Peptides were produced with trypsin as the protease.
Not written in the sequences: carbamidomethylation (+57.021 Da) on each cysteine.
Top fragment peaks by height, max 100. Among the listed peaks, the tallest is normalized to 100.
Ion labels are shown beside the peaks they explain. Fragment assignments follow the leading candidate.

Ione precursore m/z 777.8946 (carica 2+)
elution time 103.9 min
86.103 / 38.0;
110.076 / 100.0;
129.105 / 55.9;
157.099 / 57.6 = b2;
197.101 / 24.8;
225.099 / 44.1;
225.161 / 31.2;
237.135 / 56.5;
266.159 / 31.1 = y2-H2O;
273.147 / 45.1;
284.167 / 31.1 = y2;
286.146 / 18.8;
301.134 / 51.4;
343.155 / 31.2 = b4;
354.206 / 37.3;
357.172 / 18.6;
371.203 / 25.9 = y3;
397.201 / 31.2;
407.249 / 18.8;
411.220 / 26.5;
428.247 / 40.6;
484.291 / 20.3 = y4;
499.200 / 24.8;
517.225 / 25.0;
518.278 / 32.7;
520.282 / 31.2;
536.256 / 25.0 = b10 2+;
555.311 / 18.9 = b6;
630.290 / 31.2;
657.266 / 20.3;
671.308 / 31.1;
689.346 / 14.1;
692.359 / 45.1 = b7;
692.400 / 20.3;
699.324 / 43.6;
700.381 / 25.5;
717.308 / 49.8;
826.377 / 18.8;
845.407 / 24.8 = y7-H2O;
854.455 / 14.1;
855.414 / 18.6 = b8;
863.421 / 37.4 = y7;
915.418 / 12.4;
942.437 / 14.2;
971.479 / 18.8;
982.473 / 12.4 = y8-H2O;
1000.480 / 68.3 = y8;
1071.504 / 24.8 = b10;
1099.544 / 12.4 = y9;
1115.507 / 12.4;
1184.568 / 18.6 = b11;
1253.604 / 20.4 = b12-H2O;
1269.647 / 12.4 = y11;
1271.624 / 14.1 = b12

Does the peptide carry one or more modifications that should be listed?
The answer is no.

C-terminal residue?
Lysine (K).

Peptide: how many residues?
Peptide length = 14 residues.

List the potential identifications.
GVEGLVHYSEISHK
Confidence: 90%
Other candidates: GIDGLVHYSEISHK (5%)
The fragments do not clearly separate these candidates.

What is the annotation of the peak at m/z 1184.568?
The signal at m/z 1184.568 is annotated b11: the first 11 residues (GVEGLVHYSEI), charge 1+.

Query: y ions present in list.
y2, y3, y4, y7, y8, y9 and y11.